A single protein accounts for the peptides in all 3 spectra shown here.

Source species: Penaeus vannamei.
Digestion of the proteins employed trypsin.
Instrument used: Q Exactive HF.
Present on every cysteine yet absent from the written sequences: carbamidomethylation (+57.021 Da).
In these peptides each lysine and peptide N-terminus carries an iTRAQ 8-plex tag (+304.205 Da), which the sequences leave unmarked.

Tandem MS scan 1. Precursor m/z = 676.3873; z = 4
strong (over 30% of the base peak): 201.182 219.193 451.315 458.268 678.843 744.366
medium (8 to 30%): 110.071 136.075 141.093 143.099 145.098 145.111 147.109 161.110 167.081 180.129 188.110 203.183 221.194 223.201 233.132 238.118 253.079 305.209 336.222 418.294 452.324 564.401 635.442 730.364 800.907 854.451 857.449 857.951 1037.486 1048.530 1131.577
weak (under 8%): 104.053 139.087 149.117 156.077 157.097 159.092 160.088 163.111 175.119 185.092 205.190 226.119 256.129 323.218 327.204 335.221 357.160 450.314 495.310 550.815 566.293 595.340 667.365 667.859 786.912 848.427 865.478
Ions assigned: 451.315 y1 +K; 564.401 y2 +I; 635.442 y3 +A; 495.310 y7^2; 418.294 b1 +L; 865.478 b6; 1131.577 b8 +HE; 566.293 b8^2; 678.843 b10^2 +PQ; 744.366 b11^2 +M; 800.907 b12^2 +I; 857.449 b13^2 +I; 238.118 internal PSA-H2O; 256.129 internal PSA; 357.160 internal PQM; 104.053 M immonium; 110.071 H immonium; 857.951 b13^2 isotope
Possible peptides:
#1 LGFAGN(+0.98)HEPQMIIPSAVAIK (fairly high, 95%)

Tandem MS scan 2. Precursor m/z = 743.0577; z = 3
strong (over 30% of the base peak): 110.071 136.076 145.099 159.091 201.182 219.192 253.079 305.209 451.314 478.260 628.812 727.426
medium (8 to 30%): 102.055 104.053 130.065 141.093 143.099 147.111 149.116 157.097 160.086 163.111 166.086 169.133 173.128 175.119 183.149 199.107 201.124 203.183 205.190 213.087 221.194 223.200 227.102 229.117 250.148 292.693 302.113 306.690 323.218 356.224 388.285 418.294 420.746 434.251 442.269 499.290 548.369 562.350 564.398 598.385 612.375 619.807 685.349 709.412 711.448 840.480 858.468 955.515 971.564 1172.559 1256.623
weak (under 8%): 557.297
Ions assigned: 166.086 y1 +F; 598.385 y2 +K; 727.426 y3 +E; 858.468 y4 +M; 442.269 b1 +H; 499.290 b2 +G; 250.148 b2^2; 612.375 b3 +I; 306.690 b3^2; 711.448 b4 +V; 356.224 b4^2; 840.480 b5 +E; 420.746 b5^2; 955.515 b6 +D; 478.260 b6^2; 1256.623 b8 +WD; 628.812 b8^2; 685.349 b9^2 +L; 709.412 y3-H2O; 619.807 b8-H2O^2; 201.124 internal VE-CO; 229.117 internal VE; 302.113 internal DW; 562.350 internal EK; 102.055 E immonium; 104.053 M immonium; 110.071 H immonium; 159.091 W immonium
Possible peptides:
#1 HGIVEDWDLMEKF (high, 99%)

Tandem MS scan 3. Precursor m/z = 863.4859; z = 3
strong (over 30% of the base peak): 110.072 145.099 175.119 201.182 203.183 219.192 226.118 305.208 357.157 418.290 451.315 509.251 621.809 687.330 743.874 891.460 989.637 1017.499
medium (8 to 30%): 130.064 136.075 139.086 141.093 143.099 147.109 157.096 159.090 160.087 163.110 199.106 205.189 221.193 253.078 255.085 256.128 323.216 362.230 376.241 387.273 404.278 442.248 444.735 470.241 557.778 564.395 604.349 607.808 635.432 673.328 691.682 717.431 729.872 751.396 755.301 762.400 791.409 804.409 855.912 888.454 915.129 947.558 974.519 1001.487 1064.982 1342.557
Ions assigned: 451.315 y1 +K; 564.395 y2 +I; 635.432 y3 +A; 989.637 y7; 362.230 b1 +G; 751.396 b5; 888.454 b6 +H; 444.735 b6^2; 1017.499 b7 +E; 509.251 b7^2; 557.778 b8^2 +P; 621.809 b9^2 +Q; 687.330 b10^2 +M; 743.874 b11^2 +I; 791.409 b12-H2O^2; 256.128 internal PSA; 357.157 internal PQM; 470.241 internal PQMI; 110.072 H immonium; 305.208 cleaved tag
Possible peptides:
#1 GFAGNHEPQMIIPSAVAIK (high, 99%)

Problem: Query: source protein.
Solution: Actin-related protein 3 (C7M84_008669, A0A423T941).

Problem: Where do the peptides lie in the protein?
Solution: LGFAGNHEPQMIIPSAVAIK (75-94), GFAGNHEPQMIIPSAVAIK (76-94), HGIVEDWDLMEKF (136-148).

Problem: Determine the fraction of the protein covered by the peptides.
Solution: The covered part amounts to 33 of 474 residues (7%).